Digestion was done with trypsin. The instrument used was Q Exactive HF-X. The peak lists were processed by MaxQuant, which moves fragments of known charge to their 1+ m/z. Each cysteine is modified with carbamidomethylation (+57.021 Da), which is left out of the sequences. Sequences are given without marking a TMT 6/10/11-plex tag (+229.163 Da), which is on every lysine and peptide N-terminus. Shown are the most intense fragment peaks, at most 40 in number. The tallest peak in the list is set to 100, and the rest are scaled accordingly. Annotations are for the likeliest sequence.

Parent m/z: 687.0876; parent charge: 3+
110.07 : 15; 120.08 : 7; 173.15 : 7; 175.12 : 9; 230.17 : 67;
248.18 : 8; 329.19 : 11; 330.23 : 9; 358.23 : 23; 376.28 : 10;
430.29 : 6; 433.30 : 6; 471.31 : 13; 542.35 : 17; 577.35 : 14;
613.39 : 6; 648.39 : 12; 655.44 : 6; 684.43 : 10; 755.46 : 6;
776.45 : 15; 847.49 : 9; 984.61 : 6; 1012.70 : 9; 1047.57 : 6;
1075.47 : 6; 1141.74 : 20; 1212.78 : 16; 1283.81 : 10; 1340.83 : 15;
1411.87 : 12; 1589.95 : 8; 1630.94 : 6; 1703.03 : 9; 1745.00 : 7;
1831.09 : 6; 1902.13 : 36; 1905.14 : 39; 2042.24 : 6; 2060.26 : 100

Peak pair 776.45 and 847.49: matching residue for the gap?
gap=71.04; residue=alanine (A); residue mass=71.04

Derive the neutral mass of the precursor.
The expression (m/z − 1.00728) × 3 evaluates to 2058.241 Da.

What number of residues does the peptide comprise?
A total of 15 residues.

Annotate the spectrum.
376.28 [y(1) +K], 433.30 [y(2) +G], 577.35 [y(4) +GS], 648.39 [y(5) +A], 776.45 [y(7) +GA], 847.49 [y(8) +A], 1047.57 [y(10) +EA], 358.23 [b(1) +Q], 471.31 [b(2) +L], 542.35 [b(3) +A], 655.44 [b(4) +L], 1012.70 [b(5) +K], 1141.74 [b(6) +E], 1212.78 [b(7) +A], 1283.81 [b(8) +A], 1340.83 [b(9) +G], 1411.87 [b(10) +A], 330.23 [a(1)], 230.17 [tag ion]

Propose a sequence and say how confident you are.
{"QLALKEAAGAAGSGK": "near certain"}

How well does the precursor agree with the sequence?
Calculated m/z 687.0875 implies an error of +0.2 ppm.